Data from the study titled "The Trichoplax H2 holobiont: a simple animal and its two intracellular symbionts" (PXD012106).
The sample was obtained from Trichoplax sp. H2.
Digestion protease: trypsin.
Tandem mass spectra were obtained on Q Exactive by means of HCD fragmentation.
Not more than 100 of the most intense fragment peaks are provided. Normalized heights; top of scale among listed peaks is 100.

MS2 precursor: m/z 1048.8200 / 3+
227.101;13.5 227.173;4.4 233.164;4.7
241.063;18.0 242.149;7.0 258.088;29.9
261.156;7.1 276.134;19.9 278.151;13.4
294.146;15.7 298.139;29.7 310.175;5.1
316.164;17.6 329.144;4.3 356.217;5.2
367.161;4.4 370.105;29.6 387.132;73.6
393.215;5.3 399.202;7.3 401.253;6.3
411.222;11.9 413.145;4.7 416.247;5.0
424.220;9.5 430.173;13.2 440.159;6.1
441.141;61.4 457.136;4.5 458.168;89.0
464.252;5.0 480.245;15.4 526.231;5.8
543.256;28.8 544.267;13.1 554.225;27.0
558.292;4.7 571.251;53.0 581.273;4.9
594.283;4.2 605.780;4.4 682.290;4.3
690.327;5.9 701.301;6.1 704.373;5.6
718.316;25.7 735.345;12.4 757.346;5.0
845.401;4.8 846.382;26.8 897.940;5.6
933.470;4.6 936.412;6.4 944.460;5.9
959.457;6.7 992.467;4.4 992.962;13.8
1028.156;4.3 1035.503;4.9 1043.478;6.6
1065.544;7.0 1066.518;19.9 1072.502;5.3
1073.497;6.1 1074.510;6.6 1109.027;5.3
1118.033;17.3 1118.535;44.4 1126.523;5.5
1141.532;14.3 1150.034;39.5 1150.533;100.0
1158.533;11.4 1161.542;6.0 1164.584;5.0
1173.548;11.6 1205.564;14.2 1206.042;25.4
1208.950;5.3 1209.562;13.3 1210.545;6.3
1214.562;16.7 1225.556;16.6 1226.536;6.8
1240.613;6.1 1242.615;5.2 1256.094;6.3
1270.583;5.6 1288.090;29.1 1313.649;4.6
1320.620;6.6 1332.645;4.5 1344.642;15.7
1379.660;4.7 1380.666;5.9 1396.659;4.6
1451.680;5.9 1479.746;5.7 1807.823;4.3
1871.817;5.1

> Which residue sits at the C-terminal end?
Lysine, written K.

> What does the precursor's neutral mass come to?
3143.438 Da, which is the difference m/z − 1.00728 multiplied by 3.

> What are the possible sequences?
C[+57.0215]PEALFQPAFLGMESAGIHETTYNSVM[+15.9949]K
Confidence: almost certain, 98%

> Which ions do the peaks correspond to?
{"internal AGI": 242.149, "b2": 258.088, "y2-H2O": 276.134, "y2": 294.146, "internal PEA": 298.139, "internal PAF": 316.164, "b3": 387.132, "y3": 393.215, "internal PEAL": 411.222, "y4-CH4SO": 416.247, "a4": 430.173, "b4-H2O": 440.159, "b4": 458.168, "y4": 480.245, "a5": 543.256, "internal PEALF": 558.292, "b5": 571.251, "y5": 594.283, "a6": 690.327, "b6": 718.316, "y6": 757.346, "b7": 846.382, "y8": 959.457, "y18++": 992.467, "y21-CH4SO++": 1118.033, "y21-CH4SO++ isotope": 1118.535, "y21-NH3++": 1141.532, "y21++": 1150.034, "y21++ isotope": 1150.533, "b10": 1161.542, "y22-NH3++": 1205.564, "y10": 1225.556, "b12-H2O": 1313.649, "y11-H2O": 1320.620, "y25++": 1379.660}